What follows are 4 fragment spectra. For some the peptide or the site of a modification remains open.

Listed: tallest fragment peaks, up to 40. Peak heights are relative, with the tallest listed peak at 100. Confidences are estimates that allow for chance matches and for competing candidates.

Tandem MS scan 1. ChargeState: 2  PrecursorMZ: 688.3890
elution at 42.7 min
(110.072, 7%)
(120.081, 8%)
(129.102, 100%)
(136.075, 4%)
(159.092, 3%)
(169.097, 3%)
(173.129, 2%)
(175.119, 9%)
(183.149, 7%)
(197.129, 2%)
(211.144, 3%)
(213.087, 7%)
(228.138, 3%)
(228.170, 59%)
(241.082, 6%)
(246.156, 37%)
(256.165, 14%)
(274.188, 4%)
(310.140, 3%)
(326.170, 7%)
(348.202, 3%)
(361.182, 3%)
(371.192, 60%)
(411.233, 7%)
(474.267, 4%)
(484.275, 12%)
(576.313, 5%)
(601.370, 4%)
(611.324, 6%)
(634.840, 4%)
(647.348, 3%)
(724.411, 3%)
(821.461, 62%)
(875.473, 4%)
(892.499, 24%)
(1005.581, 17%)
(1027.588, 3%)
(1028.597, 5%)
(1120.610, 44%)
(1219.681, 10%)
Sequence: [Carbamidomethyl]-VVDLAPLHLDAR
How sure: 85%
Mods: carbamidomethylation on the N-terminus
Calculated monoisotopic mass: 1374.7619 Da
Precursor error: +1.1 ppm
Matched peaks:
- 110.072: imm H
- 129.102: a1
- 169.097: int. AP
- 175.119: y1
- 183.149: int. PL-28
- 211.144: int. PL
- 228.170: a2
- 246.156: y2
- 256.165: b2
- 348.202: int. PLH
- 361.182: y3
- 371.192: b3
- 411.233: y7^2
- 474.267: y4
- 484.275: b4
- 576.313: int. PLHLD
- 611.324: y5
- 647.348: int. PLHLDA
- 724.411: y6
- 821.461: y7
- 875.473: y8-17
- 892.499: y8
- 1005.581: y9
- 1120.610: y10
- 1219.681: y11

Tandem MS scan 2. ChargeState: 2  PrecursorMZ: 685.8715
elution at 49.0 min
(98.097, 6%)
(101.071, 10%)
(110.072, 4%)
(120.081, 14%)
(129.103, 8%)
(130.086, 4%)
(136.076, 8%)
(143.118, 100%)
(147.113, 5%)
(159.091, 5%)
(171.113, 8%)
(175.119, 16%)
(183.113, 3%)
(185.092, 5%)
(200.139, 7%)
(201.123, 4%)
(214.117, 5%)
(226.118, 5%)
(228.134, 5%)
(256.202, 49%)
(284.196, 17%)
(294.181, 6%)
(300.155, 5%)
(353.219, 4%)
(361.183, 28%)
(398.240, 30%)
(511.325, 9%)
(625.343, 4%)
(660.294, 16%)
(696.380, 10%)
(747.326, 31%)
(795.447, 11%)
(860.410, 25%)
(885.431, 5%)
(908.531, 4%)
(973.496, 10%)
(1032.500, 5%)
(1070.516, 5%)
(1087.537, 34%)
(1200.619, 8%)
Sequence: [Carbamidomethyl]-ILNLLSPSDGER
How sure: 85%
Mods: carbamidomethylation on the N-terminus
Calculated monoisotopic mass: 1369.7201 Da
Precursor error: +6.1 ppm
Matched peaks:
- 143.118: a1
- 171.113: b1
- 175.119: y1
- 183.113: int. LS-18
- 185.092: int. SP
- 200.139: int. LN-28
- 201.123: int. LS
- 228.134: int. LN
- 256.202: a2
- 284.196: b2
- 361.183: y3
- 398.240: b3
- 511.325: b4
- 660.294: y6
- 747.326: y7
- 860.410: y8
- 973.496: y9
- 1070.516: y10-17
- 1087.537: y10
- 1200.619: y11

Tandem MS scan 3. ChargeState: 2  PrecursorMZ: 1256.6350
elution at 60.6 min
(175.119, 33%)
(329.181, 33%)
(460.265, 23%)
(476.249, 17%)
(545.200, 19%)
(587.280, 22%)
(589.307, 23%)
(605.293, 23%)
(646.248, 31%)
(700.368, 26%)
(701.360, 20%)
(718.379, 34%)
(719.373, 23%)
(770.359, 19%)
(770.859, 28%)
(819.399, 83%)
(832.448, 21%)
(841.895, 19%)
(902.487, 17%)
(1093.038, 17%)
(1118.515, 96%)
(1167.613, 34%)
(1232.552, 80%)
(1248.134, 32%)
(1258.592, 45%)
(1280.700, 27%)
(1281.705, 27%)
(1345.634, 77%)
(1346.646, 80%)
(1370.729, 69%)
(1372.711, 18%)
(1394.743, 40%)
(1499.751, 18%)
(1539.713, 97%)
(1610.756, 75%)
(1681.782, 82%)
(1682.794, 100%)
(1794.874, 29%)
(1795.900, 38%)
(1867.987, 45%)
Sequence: SLQFELIAAH[Carbamidomethyl]LNPSDTEEWVR
How sure: 90%
Mods: carbamidomethylation on H10
Calculated monoisotopic mass: 2511.2394 Da
Precursor error: +6.4 ppm
Matched peaks:
- 175.119: y1
- 329.181: b3
- 460.265: y3
- 476.249: b4
- 587.280: b5-18
- 589.307: y4
- 605.293: b5
- 700.368: b6-18
- 701.360: b6-17
- 718.379: b6
- 770.359: y12^2
- 770.859: y12^2 13C
- 819.399: y6
- 902.487: b8
- 1118.515: y9
- 1167.613: b10
- 1232.552: y10
- 1280.700: b11
- 1281.705: b11 13C
- 1345.634: y11
- 1346.646: y11 13C
- 1394.743: b12
- 1539.713: y12
- 1610.756: y13
- 1681.782: y14
- 1682.794: y14 13C
- 1794.874: b16

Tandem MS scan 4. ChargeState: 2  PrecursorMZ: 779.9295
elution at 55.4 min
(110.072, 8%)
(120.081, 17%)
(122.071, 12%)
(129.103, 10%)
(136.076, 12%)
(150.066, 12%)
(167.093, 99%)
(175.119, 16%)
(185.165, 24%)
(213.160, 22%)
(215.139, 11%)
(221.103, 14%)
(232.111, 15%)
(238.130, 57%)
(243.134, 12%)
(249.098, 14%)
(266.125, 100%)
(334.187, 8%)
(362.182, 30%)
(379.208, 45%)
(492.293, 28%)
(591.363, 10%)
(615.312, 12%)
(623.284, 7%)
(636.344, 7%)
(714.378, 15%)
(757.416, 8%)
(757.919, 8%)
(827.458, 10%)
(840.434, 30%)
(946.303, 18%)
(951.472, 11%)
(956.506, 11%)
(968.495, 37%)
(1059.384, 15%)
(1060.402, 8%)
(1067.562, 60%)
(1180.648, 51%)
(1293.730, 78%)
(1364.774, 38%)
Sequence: H[Carbamidomethyl]ALIVQGFSFLNR
How sure: 45%
Not ruled out: [Carbamidomethyl]-HALIVQGFSFLNR (40%)
The doubt is over which residue is modified.
Matched peaks (top candidate):
- 110.072: imm H
- 120.081: imm F
- 167.093: a1
- 175.119: y1
- 185.165: int. IV-28
- 213.160: int. IV
- 238.130: a2
- 266.125: b2
- 379.208: b3
- 492.293: b4
- 591.363: b5
- 636.344: y5
- 840.434: y7
- 951.472: y8-17
- 968.495: y8
- 1067.562: y9
- 1180.648: y10
- 1293.730: y11
- 1364.774: y12

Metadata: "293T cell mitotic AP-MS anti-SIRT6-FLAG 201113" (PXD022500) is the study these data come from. The specimen is from Homo sapiens. Sample conditions: strain: HEK293T; material: cells; treatment: paclitaxel (mitotic arrest); time: mitosis; medium: DMEM with 10% fetal bovine serum; extract: anti-FLAG immunoprecipitation, in-gel digest. Digestion was done with trypsin. Acquisition: HCD on Q Exactive HF.